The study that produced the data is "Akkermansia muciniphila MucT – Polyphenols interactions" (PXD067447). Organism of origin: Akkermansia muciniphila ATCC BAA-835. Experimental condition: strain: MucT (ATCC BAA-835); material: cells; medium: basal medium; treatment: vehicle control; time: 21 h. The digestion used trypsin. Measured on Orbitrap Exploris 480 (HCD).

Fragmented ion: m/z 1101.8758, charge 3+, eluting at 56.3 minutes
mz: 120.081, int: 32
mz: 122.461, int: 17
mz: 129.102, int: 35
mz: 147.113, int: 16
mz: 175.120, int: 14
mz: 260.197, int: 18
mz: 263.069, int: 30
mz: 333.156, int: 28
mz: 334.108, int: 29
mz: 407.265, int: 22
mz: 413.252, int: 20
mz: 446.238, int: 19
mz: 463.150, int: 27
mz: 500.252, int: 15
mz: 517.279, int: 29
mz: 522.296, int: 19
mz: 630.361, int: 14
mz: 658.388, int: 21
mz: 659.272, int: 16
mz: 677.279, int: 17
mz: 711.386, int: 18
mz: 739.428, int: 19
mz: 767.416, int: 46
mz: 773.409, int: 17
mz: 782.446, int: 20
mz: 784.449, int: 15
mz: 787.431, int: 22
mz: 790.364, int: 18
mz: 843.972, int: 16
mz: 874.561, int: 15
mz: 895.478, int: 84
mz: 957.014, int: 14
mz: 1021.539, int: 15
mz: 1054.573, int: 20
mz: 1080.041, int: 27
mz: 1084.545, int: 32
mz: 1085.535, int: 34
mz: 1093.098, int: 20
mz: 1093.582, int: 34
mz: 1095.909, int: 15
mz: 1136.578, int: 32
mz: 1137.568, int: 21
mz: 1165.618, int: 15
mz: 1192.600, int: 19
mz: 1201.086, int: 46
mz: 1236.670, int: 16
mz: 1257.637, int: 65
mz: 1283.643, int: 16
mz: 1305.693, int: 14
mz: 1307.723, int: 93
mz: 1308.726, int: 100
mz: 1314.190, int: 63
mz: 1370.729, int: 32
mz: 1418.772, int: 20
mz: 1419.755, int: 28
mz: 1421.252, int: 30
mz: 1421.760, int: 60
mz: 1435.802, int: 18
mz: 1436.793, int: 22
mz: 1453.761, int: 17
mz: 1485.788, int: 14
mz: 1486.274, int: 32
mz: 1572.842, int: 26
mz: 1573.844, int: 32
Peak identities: Imm-F (120.081); y1+ (175.120); b2+ (263.069); b3+ (334.108); b4+ (463.150); b6-H2O+ (659.272); b6+ (677.279); b7+ (790.364); y17++ (957.014); y9+ (1021.539); y20++ (1136.578); y21++ (1201.086); y22++ (1257.637); y11+ (1283.643); y23++ (1314.190); y24++ (1370.729); y25++ (1421.252); y25++ M+1 (1421.760); y13+ (1453.761); y26++ (1485.788)
Proposed sequence: M(ox)DAETLLLETEESMLKAVDFAKQEFSGVR (confidence 90%)
Modifications: oxidation on M1; Calculated mass: 3302.6050 Da; Precursor mass error: +0.2 ppm; Intensity explained: 33%; Bonds covered: 13 of 28; Protein match: Ribosome-recycling factor (frr, B2UKL9); Location: 1-29; Protein's organism: Akkermansia muciniphila; Measured neutral mass: 3302.606 Da; Order taken from the database: M1-D2, T10-E12, S13-K16, A17-V18, D19-F20, A21-V28